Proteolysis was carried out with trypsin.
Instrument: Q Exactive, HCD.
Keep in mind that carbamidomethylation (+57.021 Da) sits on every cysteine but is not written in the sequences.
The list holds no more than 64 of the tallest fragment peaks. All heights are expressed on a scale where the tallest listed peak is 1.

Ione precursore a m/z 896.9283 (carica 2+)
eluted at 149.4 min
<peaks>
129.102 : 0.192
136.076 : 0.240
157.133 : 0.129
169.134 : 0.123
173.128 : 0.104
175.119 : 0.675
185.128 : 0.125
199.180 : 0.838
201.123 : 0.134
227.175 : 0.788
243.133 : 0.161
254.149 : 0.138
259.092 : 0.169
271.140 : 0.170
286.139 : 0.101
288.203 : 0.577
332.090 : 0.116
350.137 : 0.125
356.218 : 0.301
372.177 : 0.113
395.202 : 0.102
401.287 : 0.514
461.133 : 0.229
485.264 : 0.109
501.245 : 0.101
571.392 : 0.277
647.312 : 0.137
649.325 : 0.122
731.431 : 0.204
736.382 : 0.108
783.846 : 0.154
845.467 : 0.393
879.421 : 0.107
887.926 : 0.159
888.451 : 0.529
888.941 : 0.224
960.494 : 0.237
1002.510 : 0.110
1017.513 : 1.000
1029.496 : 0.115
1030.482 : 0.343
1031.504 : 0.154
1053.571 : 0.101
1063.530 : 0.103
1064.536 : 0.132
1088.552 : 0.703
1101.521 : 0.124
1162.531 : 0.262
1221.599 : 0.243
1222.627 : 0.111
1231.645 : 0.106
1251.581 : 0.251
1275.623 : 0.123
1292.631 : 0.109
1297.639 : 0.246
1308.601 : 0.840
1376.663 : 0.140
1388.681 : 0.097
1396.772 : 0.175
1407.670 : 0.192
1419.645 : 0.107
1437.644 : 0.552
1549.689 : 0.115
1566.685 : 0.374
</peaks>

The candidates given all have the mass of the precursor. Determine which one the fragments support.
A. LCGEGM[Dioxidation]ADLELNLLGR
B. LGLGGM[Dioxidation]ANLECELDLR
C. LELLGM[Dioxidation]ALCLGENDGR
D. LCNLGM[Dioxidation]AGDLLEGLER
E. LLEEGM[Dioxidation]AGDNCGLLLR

Choice E, LLEEGM[Dioxidation]AGDNCGLLLR. A count of matched b and y ions gives 1 for A, 2 for B, 4 for C, 3 for D and 16 for E.

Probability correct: 90%
Peak assignments:
mz,ion
175.119,y1
199.180,a2
227.175,b2
243.133,int(LE)
259.092,int(EE)
288.203,y2
356.218,b3
372.177,int(LEE)
401.287,y3
485.264,b4
571.392,y5
783.846,y14(2+)
845.467,y7
887.926,precursor-H2O(2+)
960.494,y8
1017.513,y9
1088.552,y10
1251.581,y11
1308.601,y12
1419.645,y13-H2O
1437.644,y13
1566.685,y14